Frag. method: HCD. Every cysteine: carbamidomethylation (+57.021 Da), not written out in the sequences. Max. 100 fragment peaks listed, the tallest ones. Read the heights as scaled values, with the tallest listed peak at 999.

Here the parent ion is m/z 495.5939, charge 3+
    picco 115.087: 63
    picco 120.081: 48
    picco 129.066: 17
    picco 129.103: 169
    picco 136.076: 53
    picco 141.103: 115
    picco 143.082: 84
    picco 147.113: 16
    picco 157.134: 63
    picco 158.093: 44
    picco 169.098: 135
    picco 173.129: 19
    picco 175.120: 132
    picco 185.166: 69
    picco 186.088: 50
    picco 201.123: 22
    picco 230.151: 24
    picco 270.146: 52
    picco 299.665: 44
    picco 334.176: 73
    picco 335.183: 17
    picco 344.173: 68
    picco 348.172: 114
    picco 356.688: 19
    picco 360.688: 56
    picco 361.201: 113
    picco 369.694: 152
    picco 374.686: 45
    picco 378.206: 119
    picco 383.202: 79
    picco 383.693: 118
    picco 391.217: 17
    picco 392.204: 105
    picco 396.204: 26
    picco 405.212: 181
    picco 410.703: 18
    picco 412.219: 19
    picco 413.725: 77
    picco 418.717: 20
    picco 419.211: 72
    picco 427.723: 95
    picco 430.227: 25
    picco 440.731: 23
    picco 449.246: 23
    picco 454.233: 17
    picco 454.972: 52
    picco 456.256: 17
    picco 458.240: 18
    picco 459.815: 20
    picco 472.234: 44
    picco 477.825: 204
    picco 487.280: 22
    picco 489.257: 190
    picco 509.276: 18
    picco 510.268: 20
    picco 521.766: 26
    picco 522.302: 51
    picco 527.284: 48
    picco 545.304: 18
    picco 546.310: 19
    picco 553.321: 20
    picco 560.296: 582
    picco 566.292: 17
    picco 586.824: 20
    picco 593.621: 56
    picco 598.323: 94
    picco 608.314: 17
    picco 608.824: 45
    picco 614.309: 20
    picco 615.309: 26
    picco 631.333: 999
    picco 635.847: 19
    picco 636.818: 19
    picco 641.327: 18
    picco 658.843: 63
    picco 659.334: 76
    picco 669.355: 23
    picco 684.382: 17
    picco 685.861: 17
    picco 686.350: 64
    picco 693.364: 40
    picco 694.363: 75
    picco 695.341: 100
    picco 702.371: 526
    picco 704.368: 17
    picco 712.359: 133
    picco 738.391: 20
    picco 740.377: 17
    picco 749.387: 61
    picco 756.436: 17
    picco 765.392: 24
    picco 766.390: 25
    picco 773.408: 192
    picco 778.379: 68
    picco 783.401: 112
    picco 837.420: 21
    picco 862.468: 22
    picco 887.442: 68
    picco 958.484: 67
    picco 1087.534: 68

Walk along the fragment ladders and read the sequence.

The precursor has m/z 495.5939 and charge 3+, which gives a neutral mass of 1483.760 Da.

The y ladder begins at 19.018 (water plus a proton) and is read from the C-terminus:
y1 175.120: +156.102 = R
y2 361.201: +186.081 = W
y3 489.257: +128.056 = Q
y4 560.296: +71.039 = A
y5 631.333: +71.037 = A
y6 702.371: +71.038 = A
y7 773.408: +71.037 = A
y8 887.442: +114.034 = N
y9 958.484: +71.042 = A
y10 1087.534: +129.050 = E
Last y -> MH+ (whole peptide): 397.23 = unidentified residues

From a start of one proton (1.007), the b ions read from the N-terminal end:
b 129.066: +128.059 = maybe Q, or A + G; order not shown
b 527.284: +398.218 = unidentified residues
b 598.323: +71.039 = A
b 783.401: +185.078 = maybe A + N, or G + Q; order not shown

Joining the ladders at b 129.066 and y 1087.534: 269.17 = maybe L/I + R; order not shown

From these steps alone: [gap 128.059][gap 269.17]EANAAAAQWR.

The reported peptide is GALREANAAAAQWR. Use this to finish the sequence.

128.059: GA, 128.059 by calculation
269.17: LR, 269.185 by calculation
The whole peptide comes to 1483.764 Da, against 1483.760 measured.

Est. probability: 90%
Peak annotations: {"115.09": "internal AA-CO", "129.07": "b2", "143.08": "internal AA", "158.09": "y1-NH3", "175.12": "y1", "186.09": "internal AN", "299.67": "b6^2", "344.17": "y2-NH3", "348.17": "b7-NH3^2", "356.69": "b7^2", "361.20": "y2", "383.20": "b8-H2O^2", "383.69": "b8-NH3^2", "392.20": "b8^2", "418.72": "b9-H2O^2", "419.21": "b9-NH3^2", "427.72": "b9^2", "454.23": "b10-H2O^2", "472.23": "y3-NH3", "489.26": "y3", "509.28": "b5-H2O", "510.27": "b5-NH3", "527.28": "b5", "560.30": "y4", "598.32": "b6", "614.31": "y5-NH3", "631.33": "y5", "694.36": "b7-H2O", "695.34": "b7-NH3", "702.37": "y6", "765.39": "b8-H2O", "766.39": "b8-NH3", "773.41": "y7", "783.40": "b8", "837.42": "b9-NH3", "887.44": "y8", "958.48": "y9", "1087.53": "y10"}